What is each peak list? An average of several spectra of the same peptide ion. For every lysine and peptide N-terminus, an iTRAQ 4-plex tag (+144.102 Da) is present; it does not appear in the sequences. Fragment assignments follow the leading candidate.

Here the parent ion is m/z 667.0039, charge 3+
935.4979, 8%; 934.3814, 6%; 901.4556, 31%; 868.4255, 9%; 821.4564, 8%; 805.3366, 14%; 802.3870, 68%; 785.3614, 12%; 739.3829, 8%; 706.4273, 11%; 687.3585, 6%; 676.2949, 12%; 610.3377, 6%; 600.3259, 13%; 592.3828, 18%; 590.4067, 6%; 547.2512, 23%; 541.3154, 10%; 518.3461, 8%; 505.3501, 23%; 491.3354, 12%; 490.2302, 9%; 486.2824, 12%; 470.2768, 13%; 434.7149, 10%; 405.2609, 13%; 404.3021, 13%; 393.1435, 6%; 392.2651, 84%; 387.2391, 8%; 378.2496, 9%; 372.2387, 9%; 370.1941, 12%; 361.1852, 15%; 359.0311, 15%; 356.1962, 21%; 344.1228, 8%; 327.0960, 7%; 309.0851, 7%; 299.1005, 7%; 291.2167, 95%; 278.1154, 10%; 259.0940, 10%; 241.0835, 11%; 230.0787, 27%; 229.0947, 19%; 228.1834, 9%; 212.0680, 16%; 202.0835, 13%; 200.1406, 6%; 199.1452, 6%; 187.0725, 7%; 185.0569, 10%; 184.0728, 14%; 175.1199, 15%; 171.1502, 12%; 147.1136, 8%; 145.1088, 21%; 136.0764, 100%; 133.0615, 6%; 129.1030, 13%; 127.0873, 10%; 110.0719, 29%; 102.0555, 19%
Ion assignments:
ion	m/z
y1	291.22
y2	392.27
y3	505.35
y4	592.38
y5	706.43
y6	821.46
y7	935.50
b2	372.24
b3	486.28
b4	600.33
b5	687.36
b6	802.39
b7	901.46
b6-17	785.36
int(NS-18)	184.07
int(NS)	202.08
int(NN)	229.09
int(ND)	230.08
int(YN)	278.12
int(NDN)	344.12
int(YND)	393.14
immonium Y	136.08
cleaved tag	145.11
Plausible peptides:
  INNNSDVYNDNSITK - 99%
PTMs: only the fixed ones
Elemental formula: C78[13C]6H135N23[15N]2O31
Explained intensity: 57%
Residues whose order the peaks leave open: I1-N2

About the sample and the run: The origin of the sample is Plasmodium falciparum. Fragmentation mode: HCD.